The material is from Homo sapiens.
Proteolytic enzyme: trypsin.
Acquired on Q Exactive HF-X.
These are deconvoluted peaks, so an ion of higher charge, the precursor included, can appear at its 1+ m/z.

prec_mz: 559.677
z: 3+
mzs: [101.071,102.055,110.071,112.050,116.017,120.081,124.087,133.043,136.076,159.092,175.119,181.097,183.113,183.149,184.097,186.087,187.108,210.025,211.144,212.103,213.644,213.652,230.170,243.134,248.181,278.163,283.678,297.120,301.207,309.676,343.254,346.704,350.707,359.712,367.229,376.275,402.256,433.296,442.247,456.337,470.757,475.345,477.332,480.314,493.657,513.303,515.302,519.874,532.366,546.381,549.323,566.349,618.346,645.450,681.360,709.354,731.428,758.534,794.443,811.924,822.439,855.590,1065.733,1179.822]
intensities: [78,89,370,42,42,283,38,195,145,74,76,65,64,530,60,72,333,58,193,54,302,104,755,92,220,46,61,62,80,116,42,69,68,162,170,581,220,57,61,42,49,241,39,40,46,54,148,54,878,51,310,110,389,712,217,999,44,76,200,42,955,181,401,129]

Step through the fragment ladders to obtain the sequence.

The 3+ precursor at m/z 559.677 corresponds to a neutral mass of 1676.009 Da.

y-ion series, C-terminus onward, starting at 19.018 (water plus a proton):
y1 376.275: +357.257 = K(+229.16)
y2 475.345: +99.070 = V
y3 532.366: +57.021 = G
y4 645.450: +113.084 = L/I
y5 758.534: +113.084 = L/I
y6 855.590: +97.056 = P
Step from the last y ion to MH+: 821.43 = an open gap

b-ion ladder, read starting at the N-terminus, from a single proton (1.007):
b1 301.207: +300.200 = A with the terminal +229.16
b2 402.256: +101.049 = T
b3 549.323: +147.067 = F
b4 709.354: +160.031 = C(+57.02)
b5 822.439: +113.085 = L/I

Calculated mass 1676.010 Da; matched peptide (tmt)-ATFC(cam)LPILGVK(tmt). The masses do not tell L from I, so that choice is not read from the ladders.

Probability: 0.99
Peak labels: 120.081 imm F, 133.043 imm C(cam), 183.149 internal LP-CO, 211.144 internal LP, 230.170 cleaved tag, 301.207 b1, 376.275 y1, 402.256 b2, 475.345 y2, 532.366 y3, 549.323 b3, 645.450 y4, 681.360 a4, 709.354 b4, 758.534 y5, 794.443 a5, 822.439 b5, 855.590 y6